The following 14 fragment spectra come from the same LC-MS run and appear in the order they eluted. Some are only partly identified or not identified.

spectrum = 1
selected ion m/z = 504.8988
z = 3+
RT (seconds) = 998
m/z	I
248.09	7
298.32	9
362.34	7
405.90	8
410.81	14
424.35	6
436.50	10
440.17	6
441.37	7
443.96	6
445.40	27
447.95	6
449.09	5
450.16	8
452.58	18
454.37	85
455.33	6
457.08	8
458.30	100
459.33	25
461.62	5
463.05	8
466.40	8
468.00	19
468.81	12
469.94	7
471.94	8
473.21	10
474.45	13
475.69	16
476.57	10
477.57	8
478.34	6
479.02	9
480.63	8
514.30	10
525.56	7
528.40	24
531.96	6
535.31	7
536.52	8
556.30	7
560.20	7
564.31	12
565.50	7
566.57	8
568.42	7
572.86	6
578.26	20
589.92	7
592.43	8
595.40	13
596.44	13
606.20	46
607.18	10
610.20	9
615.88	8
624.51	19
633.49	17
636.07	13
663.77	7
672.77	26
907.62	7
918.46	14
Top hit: unknown

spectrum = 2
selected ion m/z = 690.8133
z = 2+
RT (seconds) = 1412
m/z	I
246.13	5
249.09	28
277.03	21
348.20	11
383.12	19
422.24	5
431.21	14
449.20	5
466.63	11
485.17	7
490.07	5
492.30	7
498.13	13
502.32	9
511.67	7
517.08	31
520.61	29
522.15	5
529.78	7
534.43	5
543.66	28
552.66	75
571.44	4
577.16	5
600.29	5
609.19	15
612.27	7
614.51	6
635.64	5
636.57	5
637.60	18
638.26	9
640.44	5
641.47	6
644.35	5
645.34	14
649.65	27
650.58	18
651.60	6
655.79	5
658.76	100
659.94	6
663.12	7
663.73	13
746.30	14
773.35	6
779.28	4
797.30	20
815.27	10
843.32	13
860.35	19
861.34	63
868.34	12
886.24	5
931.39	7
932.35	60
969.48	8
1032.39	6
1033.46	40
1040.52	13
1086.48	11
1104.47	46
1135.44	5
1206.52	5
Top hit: YLATAS(+27.99)TM(+15.99)DHAR (85%)
Peak annotations: 246.13 y2, 249.09 a2, 277.03 b2, 348.20 b3, 383.12 y3, 431.21 b4-H2O or y7^2+, 449.20 b4, 466.63 y8^2+, 492.30 a5, 498.13 y4, 502.32 b5-H2O, 517.08 y9^2+, 552.66 y10^2+, 609.19 y11^2+, 645.34 y5, 746.30 y6, 843.32 y7-H2O, 861.34 y7, 932.35 y8, 1033.46 y9, 1086.48 y10-H2O, 1104.47 y10, 1135.44 b10, 1206.52 b11

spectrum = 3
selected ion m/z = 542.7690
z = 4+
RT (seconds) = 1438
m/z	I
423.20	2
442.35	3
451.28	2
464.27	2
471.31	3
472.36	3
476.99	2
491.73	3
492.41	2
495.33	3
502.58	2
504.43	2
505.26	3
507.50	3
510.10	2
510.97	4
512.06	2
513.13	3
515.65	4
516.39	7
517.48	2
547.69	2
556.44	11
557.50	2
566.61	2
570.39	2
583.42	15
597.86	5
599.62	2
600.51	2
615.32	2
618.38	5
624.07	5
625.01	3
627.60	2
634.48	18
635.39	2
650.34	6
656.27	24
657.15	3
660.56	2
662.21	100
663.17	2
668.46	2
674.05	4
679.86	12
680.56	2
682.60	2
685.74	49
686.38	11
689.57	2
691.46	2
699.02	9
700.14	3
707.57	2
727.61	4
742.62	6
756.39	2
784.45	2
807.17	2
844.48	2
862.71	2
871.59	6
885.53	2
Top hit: unassigned

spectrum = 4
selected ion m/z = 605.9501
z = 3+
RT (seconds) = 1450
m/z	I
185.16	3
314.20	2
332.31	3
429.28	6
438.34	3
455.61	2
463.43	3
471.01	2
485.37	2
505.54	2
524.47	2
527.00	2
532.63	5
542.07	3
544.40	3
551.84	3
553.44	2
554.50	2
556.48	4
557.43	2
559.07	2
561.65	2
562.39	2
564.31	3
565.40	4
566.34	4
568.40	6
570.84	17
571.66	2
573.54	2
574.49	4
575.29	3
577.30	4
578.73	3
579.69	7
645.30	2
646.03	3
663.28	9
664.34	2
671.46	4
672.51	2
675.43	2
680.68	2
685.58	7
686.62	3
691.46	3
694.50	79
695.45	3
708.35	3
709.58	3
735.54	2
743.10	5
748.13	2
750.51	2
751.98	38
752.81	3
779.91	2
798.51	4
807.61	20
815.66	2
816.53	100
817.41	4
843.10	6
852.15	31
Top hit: IAEDPS(+27.99)RDGPSPTSGSSK (45%) or IAEDPSRDGPS(+27.99)PTSGSSK (40%)
Peak annotations for the leading candidate: 185.16 b2, 429.28 b4, 566.34 y6, 646.03 y13^2+, 663.28 y7, 664.34 y7 iso1, 694.50 y14^2+, 751.98 y15^2+, 807.61 y16-H2O^2+, 816.53 y16^2+, 852.15 y17^2+

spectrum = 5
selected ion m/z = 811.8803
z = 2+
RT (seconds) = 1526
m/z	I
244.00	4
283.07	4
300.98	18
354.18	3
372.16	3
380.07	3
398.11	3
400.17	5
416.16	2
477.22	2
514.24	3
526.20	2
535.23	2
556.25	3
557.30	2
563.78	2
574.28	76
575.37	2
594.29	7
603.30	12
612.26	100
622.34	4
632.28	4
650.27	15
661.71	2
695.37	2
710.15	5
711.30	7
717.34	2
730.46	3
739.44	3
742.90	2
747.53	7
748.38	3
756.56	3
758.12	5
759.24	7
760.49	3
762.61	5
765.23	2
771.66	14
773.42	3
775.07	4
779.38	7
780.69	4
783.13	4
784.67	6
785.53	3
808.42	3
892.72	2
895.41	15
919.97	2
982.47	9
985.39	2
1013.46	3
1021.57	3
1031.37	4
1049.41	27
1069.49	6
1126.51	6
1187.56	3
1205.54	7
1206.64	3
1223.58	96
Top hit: (+27.99)-TGGGVPGSSSPHPGTGSR (85%) or T(+27.99)GGGVPGSSSPHPGTGSR (5%)
Peak annotations for the leading candidate: 244.00 b3, 283.07 b4-H2O, 300.98 b4, 372.16 a5, 400.17 b5, 477.22 y5, 535.23 y11^2+, 556.25 y6-H2O, 563.78 y12^2+, 574.28 y6, 575.37 y6 iso1, 603.30 y13-H2O^2+, 612.26 y13^2+, 711.30 y7, 808.42 y8, 895.41 y9, 982.47 y10, 1031.37 b12-H2O, 1049.41 b12, 1069.49 y11, 1126.51 y12, 1205.54 y13-H2O, 1206.64 y13-H2O iso1, 1223.58 y13

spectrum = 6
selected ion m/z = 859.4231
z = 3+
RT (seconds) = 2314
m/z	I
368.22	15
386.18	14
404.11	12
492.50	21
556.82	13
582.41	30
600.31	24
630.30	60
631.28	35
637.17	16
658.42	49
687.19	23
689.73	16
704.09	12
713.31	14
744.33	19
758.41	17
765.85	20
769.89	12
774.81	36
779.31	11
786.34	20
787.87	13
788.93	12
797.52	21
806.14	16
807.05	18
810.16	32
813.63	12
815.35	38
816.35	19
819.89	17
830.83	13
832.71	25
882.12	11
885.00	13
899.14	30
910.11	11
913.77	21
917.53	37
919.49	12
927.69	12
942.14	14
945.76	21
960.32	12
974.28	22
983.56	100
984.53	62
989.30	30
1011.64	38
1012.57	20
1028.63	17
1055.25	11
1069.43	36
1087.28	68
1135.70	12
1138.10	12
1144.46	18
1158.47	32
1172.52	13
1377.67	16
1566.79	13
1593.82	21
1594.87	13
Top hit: SSGATPVSGPPPPSASST(+27.99)PAGQPTAVSR (25%) or SSGATPVSGPPPPSASS(+27.99)TPAGQPTAVSR (10%)
Peak annotations for the leading candidate: 386.18 b5-H2O, 404.11 b5, 492.50 y10^2+, 556.82 y11^2+, 582.41 b7-H2O, 600.31 b7, 630.30 y6, 687.19 b8, 689.73 b16^2+, 744.33 b9, 758.41 y7, 797.52 b18^2+, 815.35 y8, 816.35 y8 iso1, 819.89 y17^2+, 910.11 b21^2+, 945.76 y20^2+, 974.28 b22^2+, 983.56 y10, 984.53 y10 iso1, 989.30 y21^2+, 1087.28 y23^2+, 1158.47 b26^2+, 1377.67 b16, 1593.82 b18, 1594.87 b18 iso1

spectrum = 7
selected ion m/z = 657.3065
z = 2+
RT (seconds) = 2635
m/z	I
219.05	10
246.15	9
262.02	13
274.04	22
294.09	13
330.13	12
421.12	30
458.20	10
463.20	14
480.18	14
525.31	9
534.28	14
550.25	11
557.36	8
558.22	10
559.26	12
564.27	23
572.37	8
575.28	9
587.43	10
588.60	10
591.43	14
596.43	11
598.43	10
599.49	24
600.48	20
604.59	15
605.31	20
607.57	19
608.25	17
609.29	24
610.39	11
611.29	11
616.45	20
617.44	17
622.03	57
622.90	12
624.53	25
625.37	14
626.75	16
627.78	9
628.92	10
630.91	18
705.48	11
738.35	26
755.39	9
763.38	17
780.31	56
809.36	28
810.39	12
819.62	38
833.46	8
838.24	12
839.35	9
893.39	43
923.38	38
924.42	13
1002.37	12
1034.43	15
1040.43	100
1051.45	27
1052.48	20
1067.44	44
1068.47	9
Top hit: LC(+57.02)FLESTSNS(+27.99)K (80%) or LC(+57.02)FLESTS(+27.99)NSK (10%)
Peak annotations for the leading candidate: 246.15 a2, 262.02 y2, 274.04 b2, 421.12 b3, 463.20 y4, 534.28 b4, 564.27 y5, 780.31 y7, 833.46 b7-H2O, 893.39 y8, 1034.43 b9-H2O, 1040.43 y9

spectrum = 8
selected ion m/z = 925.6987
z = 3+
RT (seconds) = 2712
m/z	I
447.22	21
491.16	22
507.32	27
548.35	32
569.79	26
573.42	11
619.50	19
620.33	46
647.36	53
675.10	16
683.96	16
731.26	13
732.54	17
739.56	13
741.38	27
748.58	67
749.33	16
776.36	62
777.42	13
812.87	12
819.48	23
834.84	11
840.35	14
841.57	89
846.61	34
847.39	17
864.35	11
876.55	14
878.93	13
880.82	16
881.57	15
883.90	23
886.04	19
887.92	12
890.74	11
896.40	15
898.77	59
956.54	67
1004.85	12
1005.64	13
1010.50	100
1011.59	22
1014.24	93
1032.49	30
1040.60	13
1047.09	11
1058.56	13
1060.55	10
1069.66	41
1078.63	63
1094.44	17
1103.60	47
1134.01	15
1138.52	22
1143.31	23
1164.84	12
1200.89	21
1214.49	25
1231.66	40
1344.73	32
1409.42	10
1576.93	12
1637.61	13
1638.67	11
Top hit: SC(+47.98)HDEEDDDGEEEVKSFEVTGSQR (85%)
Peak annotations: 447.22 y4, 491.16 b4, 548.35 y5, 569.79 y10^2+, 619.50 y11^2+, 647.36 y6, 683.96 y12^2+, 731.26 b6-H2O, 739.56 y13-H2O^2+, 748.58 y13^2+, 776.36 y7, 777.42 y7 iso1, 812.87 y14^2+, 819.48 b14^2+, 841.57 y15^2+, 846.61 y22^3+, 864.35 b7, 898.77 y16^2+, 956.54 y17^2+, 1010.50 y9, 1011.59 y9 iso1, 1014.24 y18^2+, 1069.66 y19-H2O^2+, 1078.63 y19^2+, 1094.44 b9, 1134.01 y20-H2O^2+, 1138.52 y10, 1143.31 y20^2+, 1164.84 b20^2+, 1200.89 y21^2+, 1344.73 y23^2+, 1409.42 b12, 1637.61 b14, 1638.67 b14 iso1

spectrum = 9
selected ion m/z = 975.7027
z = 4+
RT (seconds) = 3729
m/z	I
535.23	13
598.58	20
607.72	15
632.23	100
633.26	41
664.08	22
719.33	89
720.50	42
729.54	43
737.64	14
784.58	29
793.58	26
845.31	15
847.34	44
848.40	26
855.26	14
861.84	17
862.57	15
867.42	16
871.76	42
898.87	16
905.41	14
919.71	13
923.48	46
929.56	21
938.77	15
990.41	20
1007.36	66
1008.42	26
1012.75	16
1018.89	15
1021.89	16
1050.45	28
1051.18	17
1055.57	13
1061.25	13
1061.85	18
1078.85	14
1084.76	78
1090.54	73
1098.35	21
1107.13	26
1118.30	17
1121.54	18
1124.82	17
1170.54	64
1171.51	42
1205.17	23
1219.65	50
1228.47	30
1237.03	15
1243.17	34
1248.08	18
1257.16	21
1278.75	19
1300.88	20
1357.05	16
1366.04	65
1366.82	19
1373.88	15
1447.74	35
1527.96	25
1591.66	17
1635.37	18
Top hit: EQPRPHVSVNSLLQGVDAN(+0.98)GLQNGSMYC(+57.02)QSPEC(+57.02)AR (75%) or EQPRPHVSVN(+0.98)SLLQGVDANGLQNGSMYC(+57.02)QSPEC(+57.02)AR (5%) or EQPRPHVSVNSLLQ(+0.98)GVDANGLQNGSMYC(+57.02)QSPEC(+57.02)AR (5%)
Peak annotations for the leading candidate: 535.23 y4, 632.23 y5, 633.26 y5 iso1, 719.33 y6, 720.50 y6 iso1, 729.54 b13^2+, 793.58 b14^2+, 847.34 y7, 848.40 y7 iso1, 867.42 b25^3+, 871.76 b16^2+, 1007.36 y8, 1008.42 y8 iso1, 1050.45 b20^2+, 1090.54 b30^3+, 1107.13 b21^2+, 1170.54 y9, 1171.51 y9 iso1, 1278.75 y23^2+, 1366.04 b26^2+

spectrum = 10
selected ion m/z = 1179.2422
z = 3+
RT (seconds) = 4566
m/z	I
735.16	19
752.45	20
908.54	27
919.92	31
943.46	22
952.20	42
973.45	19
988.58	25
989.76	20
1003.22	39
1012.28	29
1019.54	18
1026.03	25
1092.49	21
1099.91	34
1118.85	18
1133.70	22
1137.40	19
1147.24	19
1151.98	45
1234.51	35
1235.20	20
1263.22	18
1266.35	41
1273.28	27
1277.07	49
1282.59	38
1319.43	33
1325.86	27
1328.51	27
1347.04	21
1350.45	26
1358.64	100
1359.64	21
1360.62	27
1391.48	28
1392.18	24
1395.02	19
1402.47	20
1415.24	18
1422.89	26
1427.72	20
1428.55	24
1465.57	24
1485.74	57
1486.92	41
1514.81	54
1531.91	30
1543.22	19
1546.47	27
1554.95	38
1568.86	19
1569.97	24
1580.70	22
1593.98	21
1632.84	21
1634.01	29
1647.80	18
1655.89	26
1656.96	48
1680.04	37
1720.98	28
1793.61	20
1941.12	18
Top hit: KLADQ(+0.98)C(+57.02)TGLQGFLVFHSFGGGTGSGFTSLLM(+15.99)ER (45%) or KLADQC(+57.02)TGLQGFLVFHSFGGGTGSGFTSLLM(+15.99)ER at M+1 (30%)
Peak annotations for the leading candidate: 943.46 b17-H2O^2+, 952.20 b17^2+, 988.58 b9, 989.76 b9 iso1, 1026.03 b18^2+, 1234.51 b24^2+, 1428.55 y14, 1485.74 y15, 1514.81 b14-H2O, 1543.22 b30^2+, 1554.95 y29^2+, 1632.84 y16, 1647.80 y31^2+, 1680.04 b15

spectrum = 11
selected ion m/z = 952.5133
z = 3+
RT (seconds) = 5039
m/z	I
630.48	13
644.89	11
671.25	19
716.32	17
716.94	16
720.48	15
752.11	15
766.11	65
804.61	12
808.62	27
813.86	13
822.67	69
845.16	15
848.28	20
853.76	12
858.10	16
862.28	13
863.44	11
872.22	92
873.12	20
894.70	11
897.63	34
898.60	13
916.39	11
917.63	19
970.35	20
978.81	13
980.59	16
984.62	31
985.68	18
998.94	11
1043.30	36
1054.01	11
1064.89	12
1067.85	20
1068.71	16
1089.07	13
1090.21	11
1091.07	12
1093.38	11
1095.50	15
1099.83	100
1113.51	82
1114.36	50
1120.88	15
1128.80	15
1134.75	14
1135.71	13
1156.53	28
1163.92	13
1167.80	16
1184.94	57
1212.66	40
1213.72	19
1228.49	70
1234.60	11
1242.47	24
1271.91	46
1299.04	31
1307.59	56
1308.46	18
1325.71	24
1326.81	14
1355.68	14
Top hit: LEASSGILEVLHC(+57.02)VLVESPEALNIIK with a sodium ion in place of a proton (+21.982 Da) (unlocalised) (90%)
Peak annotations: 671.25 y6, 716.32 b13^2+, 766.11 b14^2+, 822.67 b15^2+, 872.22 b16^2+, 897.63 y8, 898.60 y8 iso1, 984.62 y9, 985.68 y9 iso1, 1043.30 y18^2+, 1093.38 b20^2+, 1099.83 y19^2+, 1113.51 y10, 1114.36 y10 iso1, 1128.80 b21^2+, 1134.75 b11, 1184.94 y21^2+ or b22^2+, 1212.66 y11, 1213.72 y11 iso1, 1228.49 y22^2+, 1242.47 b23^2+, 1271.91 y23^2+, 1299.04 b24^2+, 1307.59 y24^2+, 1325.71 y12, 1326.81 y12 iso1

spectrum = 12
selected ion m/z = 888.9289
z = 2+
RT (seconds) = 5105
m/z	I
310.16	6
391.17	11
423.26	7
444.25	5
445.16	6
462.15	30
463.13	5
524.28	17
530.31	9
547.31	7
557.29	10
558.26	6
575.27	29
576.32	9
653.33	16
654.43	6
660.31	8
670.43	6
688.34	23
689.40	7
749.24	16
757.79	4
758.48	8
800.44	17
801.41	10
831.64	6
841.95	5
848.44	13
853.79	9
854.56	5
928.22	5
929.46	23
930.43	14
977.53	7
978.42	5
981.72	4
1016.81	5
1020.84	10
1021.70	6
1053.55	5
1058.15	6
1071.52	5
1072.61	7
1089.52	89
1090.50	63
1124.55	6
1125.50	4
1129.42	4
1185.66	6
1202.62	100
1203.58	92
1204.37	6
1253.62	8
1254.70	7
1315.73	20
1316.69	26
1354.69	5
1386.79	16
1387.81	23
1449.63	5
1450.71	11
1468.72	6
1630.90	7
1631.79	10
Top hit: N(+0.98)FQAILC(+57.02)EFETLYK (80%) or NFQ(+0.98)AILC(+57.02)EFETLYK (15%)
Peak annotations for the leading candidate: 310.16 y2, 391.17 b3, 423.26 y3, 444.25 b4-H2O, 445.16 b4-NH3, 462.15 b4, 463.13 b4 iso1, 524.28 y4, 547.31 a5, 557.29 b5-H2O, 575.27 b5, 576.32 b5 iso1, 653.33 y5, 654.43 y5 iso1, 660.31 a6, 670.43 b6-H2O, 688.34 b6, 689.40 b6 iso1, 757.79 y12^2+, 800.44 y6, 801.41 y6 iso1, 831.64 y13^2+, 848.44 b7, 929.46 y7, 930.43 y7 iso1, 977.53 b8, 978.42 b8 iso1, 1071.52 y8-H2O, 1072.61 y8-NH3, 1089.52 y8, 1090.50 y8 iso1, 1124.55 b9, 1125.50 b9 iso1, 1185.66 y9-NH3, 1202.62 y9, 1203.58 y9 iso1, 1253.62 b10, 1254.70 b10 iso1, 1315.73 y10, 1354.69 b11, 1386.79 y11, 1449.63 b12-H2O, 1450.71 b12-NH3, 1630.90 b13

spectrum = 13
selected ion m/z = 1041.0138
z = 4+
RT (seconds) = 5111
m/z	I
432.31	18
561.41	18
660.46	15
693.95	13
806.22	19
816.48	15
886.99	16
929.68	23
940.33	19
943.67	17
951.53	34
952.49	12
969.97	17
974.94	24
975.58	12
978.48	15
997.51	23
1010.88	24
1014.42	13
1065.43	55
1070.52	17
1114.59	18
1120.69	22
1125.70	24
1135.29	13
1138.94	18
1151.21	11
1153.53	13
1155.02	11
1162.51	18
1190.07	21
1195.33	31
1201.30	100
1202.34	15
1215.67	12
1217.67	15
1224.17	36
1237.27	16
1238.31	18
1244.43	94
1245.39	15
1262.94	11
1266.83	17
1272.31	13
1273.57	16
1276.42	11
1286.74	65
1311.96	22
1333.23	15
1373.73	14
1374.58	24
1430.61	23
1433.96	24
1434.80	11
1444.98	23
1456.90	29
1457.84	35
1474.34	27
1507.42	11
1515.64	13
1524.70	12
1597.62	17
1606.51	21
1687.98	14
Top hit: NNSN(+0.98)GLEIGC(+57.02)VVDAASGLLTFIANGKELSTYYQVEPSTK (60%) or NN(+0.98)SNGLEIGC(+57.02)VVDAASGLLTFIANGKELSTYYQVEPSTK (10%) or N(+0.98)NSNGLEIGC(+57.02)VVDAASGLLTFIANGKELSTYYQVEPSTK (10%)
Peak annotations for the leading candidate: 432.31 y4, 561.41 y5, 660.46 y6, 943.67 b19^2+, 951.53 y8, 952.49 y8 iso1, 1114.59 y9, 1195.33 y21^2+, 1215.67 y10, 1244.43 y35^3+, 1311.96 y37^3+, 1373.73 b13 or b27^2+, 1430.61 b28^2+, 1515.64 b15, 1524.70 b30^2+

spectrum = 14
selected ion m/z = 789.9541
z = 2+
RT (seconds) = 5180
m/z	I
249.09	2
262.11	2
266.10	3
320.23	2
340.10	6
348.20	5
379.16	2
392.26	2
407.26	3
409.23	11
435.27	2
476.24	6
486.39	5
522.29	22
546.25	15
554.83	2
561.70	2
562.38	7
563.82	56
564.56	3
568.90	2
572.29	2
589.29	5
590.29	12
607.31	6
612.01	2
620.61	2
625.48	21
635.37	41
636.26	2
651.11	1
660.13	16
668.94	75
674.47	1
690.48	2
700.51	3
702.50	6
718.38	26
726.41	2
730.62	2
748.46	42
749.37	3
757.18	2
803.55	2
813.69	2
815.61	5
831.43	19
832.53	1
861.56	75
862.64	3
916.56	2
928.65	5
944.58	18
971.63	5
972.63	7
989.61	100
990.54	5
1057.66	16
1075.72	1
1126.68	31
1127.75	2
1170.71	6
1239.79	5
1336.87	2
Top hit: (+27.99)-VDPLHQLILLFSR (90%)
Peak annotations: 262.11 y2, 340.10 b3, 409.23 y3, 435.27 b4-H2O, 486.39 y8-H2O^2+, 522.29 y4, 562.38 a5, 563.82 y9^2+, 572.29 b5-H2O, 590.29 b5, 635.37 y5, 636.26 y5 iso1, 660.13 y11-H2O^2+, 668.94 y11^2+, 718.38 b6, 748.46 y6, 749.37 y6 iso1, 831.43 b7, 832.53 b7 iso1, 861.56 y7, 862.64 y7 iso1, 944.58 b8, 971.63 y8-H2O, 972.63 y8-NH3, 989.61 y8, 990.54 y8 iso1, 1057.66 b9, 1126.68 y9, 1127.75 y9 iso1, 1170.71 b10, 1239.79 y10, 1336.87 y11

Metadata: Organisms in this study: Mus musculus and Rattus norvegicus. Conditions of this sample: material: brain membrane fraction; treatment: affinity purification with anti-GBRG2; method: Orbitrap Elite, CID top10. Digestion of the proteins employed trypsin. Low-resolution MS/MS; allow 0.5 m/z on fragment masses.